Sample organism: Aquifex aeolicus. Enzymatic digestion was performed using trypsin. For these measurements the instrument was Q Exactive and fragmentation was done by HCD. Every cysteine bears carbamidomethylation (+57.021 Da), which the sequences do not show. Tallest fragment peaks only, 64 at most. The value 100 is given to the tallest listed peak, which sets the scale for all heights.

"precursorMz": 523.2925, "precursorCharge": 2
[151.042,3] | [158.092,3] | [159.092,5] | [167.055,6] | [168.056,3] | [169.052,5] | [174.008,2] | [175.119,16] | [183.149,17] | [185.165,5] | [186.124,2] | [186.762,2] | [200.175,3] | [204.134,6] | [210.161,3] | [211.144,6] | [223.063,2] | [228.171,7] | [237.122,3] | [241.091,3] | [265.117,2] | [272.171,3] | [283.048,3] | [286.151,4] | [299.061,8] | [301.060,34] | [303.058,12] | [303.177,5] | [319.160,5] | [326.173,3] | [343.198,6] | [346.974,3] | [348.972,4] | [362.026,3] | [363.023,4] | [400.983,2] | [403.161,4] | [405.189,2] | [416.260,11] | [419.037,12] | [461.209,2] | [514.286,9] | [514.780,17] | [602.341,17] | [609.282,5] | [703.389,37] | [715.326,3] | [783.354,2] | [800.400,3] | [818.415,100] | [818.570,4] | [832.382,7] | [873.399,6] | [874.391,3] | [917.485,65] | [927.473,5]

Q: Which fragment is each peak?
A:
y1: 175.12
y2: 303.18
y3: 416.26
y4: 602.34
y5: 703.39
y6: 818.42
y7: 917.49
b2: 228.17
b3: 343.20
y1-NH3: 158.09
y2-NH3: 286.15
y6-H2O: 800.40
b2-H2O: 210.16
b2-NH3: 211.14
b3-NH3: 326.17
a2: 200.18
parent-H2O^2: 514.29
parent-NH3^2: 514.78
int(DTW): 403.16
imm. W: 159.09

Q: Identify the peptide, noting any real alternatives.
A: KVDTWIQR
Chance of being right: 99%

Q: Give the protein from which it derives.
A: Reverse gyrase 1 (rgy1, O67037), residues 436 to 443.

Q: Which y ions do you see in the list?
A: y1, y2, y3, y4, y5, y6 and y7.

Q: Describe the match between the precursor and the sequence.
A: Expected m/z 523.2931; deviation -1.1 ppm.